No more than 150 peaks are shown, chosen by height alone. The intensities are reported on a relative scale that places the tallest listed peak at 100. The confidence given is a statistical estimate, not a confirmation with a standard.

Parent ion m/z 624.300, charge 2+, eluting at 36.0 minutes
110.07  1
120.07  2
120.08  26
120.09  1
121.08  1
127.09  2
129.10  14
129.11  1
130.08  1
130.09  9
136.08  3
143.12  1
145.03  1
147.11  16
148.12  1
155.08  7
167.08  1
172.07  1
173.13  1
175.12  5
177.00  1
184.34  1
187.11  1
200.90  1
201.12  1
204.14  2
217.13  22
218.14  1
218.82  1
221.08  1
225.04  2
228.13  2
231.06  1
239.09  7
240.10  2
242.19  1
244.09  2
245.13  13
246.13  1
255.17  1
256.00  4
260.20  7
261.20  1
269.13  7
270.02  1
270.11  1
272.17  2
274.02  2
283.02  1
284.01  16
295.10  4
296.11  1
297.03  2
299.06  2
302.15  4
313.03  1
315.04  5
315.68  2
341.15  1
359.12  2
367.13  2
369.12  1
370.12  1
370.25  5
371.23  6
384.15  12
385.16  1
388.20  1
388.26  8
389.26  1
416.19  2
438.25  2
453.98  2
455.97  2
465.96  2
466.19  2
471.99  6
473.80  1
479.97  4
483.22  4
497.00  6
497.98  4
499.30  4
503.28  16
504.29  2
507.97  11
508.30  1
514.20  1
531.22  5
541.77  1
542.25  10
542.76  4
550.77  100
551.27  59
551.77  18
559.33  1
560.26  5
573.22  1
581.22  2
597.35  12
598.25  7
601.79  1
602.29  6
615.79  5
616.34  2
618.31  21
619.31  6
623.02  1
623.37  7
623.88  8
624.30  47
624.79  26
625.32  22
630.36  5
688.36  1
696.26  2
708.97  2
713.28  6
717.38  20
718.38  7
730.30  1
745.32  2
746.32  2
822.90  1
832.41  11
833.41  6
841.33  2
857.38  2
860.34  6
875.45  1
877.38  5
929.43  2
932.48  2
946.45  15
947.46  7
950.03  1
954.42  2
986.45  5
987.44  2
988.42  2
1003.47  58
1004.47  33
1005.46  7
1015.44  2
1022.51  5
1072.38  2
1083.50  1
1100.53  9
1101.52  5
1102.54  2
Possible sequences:
#1 FPGNDVDDQLK (0.99)
Modifications: none
Elemental formula: C54H82N14O20
Intensity explained: 70%
Bond coverage: 10 of 10
Taxon: Homo sapiens
Neutral mass: 1246.585 Da
Annotated peaks: 120.08: imm(F) | 121.08: imm(F) M+1 | 127.09: int. PG-CO | 129.10: y1-H2O | 130.09: y1-NH3 | 147.11: y1 | 148.12: y1 M+1 | 155.08: int. PG | 172.07: int. GN | 217.13: a2 | 218.14: a2 M+1 | 231.06: int. DD | 242.19: y2-H2O | 244.09: int. DQ | 245.13: b2 | 246.13: b2 M+1 | 260.20: y2 | 261.20: y2 M+1 | 269.13: int. PGN | 302.15: b3 | 359.12: int. DDQ | 370.25: y3-H2O | 371.23: y3-NH3 | 384.15: int. PGND | 385.16: int. PGND M+1 | 388.20: a4 | 388.26: y3 | 389.26: y3 M+1 | 416.19: b4 | 483.22: int. PGNDV | 503.28: y4 | 504.29: y4 M+1 | 514.20: b5-NH3 | 531.22: b5 | 541.77: y10-H2O^2 | 542.25: y10-NH3^2 | 542.76: y10-NH3^2 M+1 | 550.77: y10^2 | 551.27: y10^2 M+1 | 551.77: y10^2 M+2 | 598.25: int. PGNDVD | 615.79: p-NH3^2 | 618.31: y5 | 619.31: y5 M+1 | 624.30: p^2 | 717.38: y6 | 718.38: y6 M+1 | 745.32: b7 | 746.32: b7 M+1 | 832.41: y7 | 833.41: y7 M+1 | 860.34: b8 | 929.43: y8-NH3 | 946.45: y8 | 947.46: y8 M+1 | 986.45: y9-NH3 | 1003.47: y9 | 1004.47: y9 M+1 | 1083.50: y10-NH3 | 1100.53: y10

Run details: Organism: Homo sapiens. Dissociation method: HCD.